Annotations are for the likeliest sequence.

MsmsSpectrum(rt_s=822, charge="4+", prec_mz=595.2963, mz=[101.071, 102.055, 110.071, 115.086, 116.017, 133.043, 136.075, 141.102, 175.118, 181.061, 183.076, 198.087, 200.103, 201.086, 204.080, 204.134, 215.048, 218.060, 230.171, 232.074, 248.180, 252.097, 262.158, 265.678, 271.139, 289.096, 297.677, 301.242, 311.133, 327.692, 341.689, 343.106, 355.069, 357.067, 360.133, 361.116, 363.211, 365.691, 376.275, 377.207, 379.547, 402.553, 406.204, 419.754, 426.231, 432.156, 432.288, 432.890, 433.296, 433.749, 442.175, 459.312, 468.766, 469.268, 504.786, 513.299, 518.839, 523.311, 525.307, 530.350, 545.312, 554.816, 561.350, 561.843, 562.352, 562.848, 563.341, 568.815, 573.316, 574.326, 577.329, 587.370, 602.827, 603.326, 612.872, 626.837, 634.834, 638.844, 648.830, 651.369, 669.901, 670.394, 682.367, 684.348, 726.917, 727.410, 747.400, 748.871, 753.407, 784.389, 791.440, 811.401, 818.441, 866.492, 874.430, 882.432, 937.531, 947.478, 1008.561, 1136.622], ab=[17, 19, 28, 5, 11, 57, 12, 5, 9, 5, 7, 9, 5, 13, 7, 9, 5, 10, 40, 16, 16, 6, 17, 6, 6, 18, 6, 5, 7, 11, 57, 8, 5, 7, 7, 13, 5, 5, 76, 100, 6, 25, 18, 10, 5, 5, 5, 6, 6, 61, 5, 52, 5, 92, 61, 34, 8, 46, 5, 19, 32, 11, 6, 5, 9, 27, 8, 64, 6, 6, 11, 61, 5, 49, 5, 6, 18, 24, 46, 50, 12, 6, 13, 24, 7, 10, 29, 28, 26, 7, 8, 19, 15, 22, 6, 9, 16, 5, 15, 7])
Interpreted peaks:
376.28  y1
523.31  y2
262.16  y2(2+)
297.68  y3(2+)
651.37  y4
811.40  y5
406.20  y5(2+)
882.43  y6
545.31  b3
682.37  b4
341.69  b4(2+)
753.41  b5
377.21  b5(2+)
866.49  b6
433.75  b6(2+)
937.53  b7
469.27  b7(2+)
1008.56  b8
504.79  b8(2+)
1136.62  b9
568.82  b9(2+)
648.83  b10(2+)
684.35  b11(2+)
748.87  b12(2+)
784.39  b13(2+)
459.31  y2-CH4SO
530.35  y3-CH4SO
265.68  y3-CH4SO(2+)
587.37  y4-CH4SO
747.40  y5-CH4SO
818.44  y6-CH4SO
947.48  y7-CH4SO
301.24  a1
183.08  int(AE-H2O)
200.10  int(AQ)
201.09  int(AE)
204.08  int(C[+57.0215]A-CO)
218.06  int(C[+57.0215]G)
232.07  int(C[+57.0215]A)
271.14  int(AAQ)
289.10  int(QC[+57.0215])
343.11  int(C[+57.0215]AE-H2O)
360.13  int(AQC[+57.0215])
361.12  int(C[+57.0215]AE)
432.16  int(C[+57.0215]AEA)
101.07  immonium Q
102.06  immonium E
110.07  immonium H
133.04  immonium C(cam)
230.17  intact tag
Proposed peptides:
* [+229.1629]-VTDHAIAAQC[+57.0215]AEAC[+57.0215]GAM[+15.9949]K[+229.1629], probability 99%
Modified residues: a TMT 6/10/11-plex tag on the N-terminus, carbamidomethylation on C10, carbamidomethylation on C14, oxidation on M17 and a TMT 6/10/11-plex tag on K18
Calculated monoisotopic mass: 2377.1594 Da
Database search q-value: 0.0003
Order taken from the database: V1-D3

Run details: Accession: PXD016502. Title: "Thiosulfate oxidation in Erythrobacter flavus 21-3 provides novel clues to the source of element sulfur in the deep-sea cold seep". In terms of species, the sample is from Qipengyuania flava. The study asks how the cold-seep bacterium Erythrobacter flavus 21-3, which lacks the Sox complex, oxidises thiosulfate and makes zero-valent sulfur. TMT proteomics compared cells grown in 2216E medium with or without 40 mM thiosulfate, harvested at 18 h and 36 h, in three biological replicates. Candidate genes were then tested with knockout mutants. Recorded for this sample: strain: 21-3; genome: CP032228; material: cells; genotype: wild type; medium: 2216E marine broth in artificial seawater. Cleavage enzyme: trypsin. For these measurements the instrument was Q Exactive Plus and fragmentation was done by HCD.